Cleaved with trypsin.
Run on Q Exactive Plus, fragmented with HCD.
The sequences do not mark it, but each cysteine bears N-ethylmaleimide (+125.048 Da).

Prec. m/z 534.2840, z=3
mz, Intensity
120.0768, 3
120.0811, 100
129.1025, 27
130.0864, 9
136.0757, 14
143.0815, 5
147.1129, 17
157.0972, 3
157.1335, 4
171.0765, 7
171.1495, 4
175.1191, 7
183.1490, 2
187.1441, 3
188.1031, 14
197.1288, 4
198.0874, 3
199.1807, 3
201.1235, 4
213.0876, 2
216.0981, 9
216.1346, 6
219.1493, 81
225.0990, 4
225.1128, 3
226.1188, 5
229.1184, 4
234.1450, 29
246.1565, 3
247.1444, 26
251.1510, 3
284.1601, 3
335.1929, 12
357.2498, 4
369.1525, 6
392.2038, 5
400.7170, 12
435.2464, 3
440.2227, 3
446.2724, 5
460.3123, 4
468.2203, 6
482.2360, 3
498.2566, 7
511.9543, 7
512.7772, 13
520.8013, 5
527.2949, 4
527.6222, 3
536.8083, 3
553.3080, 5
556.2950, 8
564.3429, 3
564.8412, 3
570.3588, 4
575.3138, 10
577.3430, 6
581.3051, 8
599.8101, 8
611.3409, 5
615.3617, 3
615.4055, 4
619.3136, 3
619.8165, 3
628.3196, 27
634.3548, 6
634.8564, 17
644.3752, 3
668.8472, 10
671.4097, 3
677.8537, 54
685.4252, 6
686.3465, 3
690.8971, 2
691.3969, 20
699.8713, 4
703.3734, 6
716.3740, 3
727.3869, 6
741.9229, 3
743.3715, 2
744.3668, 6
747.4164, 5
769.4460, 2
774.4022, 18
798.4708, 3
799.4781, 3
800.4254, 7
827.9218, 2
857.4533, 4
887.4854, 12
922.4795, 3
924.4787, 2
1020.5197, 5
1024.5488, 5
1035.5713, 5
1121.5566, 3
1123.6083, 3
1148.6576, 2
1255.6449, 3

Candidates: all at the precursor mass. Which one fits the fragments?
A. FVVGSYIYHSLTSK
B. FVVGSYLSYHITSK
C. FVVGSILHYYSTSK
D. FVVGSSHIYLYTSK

D

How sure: 99%
Fragment ions:
120.0811: imm. F
129.1025: y1-H2O
130.0864: y1-NH3
136.0757: imm. Y
147.1129: y1
157.0972: int. VG
216.1346: y2-H2O
219.1493: a2
225.0990: int. SH
234.1450: y2
247.1444: b2
251.1510: int. HI
335.1929: y3
369.1525: int. GSSH
435.2464: y7-H2O^2
498.2566: y4
512.7772: y8^2
527.2949: int. HIYL
556.2950: y9^2
599.8101: y10^2
611.3409: y5
619.3136: y11-H2O^2
619.8165: y11-H2O^2 isotope
628.3196: y11^2
668.8472: y12-H2O^2
677.8537: y12^2
727.3869: y13^2
774.4022: y6
887.4854: y7
1024.5488: y8